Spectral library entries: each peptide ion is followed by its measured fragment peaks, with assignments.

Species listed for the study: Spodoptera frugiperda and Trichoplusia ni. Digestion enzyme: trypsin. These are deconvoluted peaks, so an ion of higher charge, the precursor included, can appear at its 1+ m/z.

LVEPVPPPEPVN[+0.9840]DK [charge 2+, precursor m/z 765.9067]
136.076 2
147.113 3 y1
167.625 2
169.133 9 int(PV-CO)
179.134 2
181.574 2
185.092 2
185.165 12 a2
197.129 2 int(PV)
199.107 2 int(EP-CO)
213.161 15 b2
227.104 2 int(EP)
262.140 4 y2
342.206 2 b3
343.161 13
355.432 2
431.791 2
448.722 4 y8^2
456.243 10
573.292 8 y5
635.305 4 int(PPEPVN[+0.9840])
732.360 8
799.390 4 y7
847.391 3
860.419 7
896.435 12 y8
959.483 12
993.489 100 y9
1159.607 3
1189.609 8 y11
Confidence in the match: 0.95

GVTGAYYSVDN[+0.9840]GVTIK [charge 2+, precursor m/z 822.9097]
125.447 7
129.102 18 a2
136.076 42 imm Y
147.112 12 y1
157.097 14 b2
159.077 11 int(TG)
164.524 8
185.029 8
204.019 11
206.331 10
230.114 12 int(TGA)
284.160 16
297.155 12 b4-H2O
326.786 11
326.830 10
368.193 11 b5-H2O
386.211 16 b5
432.186 21
461.932 11
517.340 53 y5
632.363 33 y6
747.382 35 y7
748.407 12
773.332 12
924.890 13
926.855 13
933.490 94 y9
1065.464 52
1096.549 100 y10
1259.619 65 y11
1680.886 25
Confidence in the match: 0.98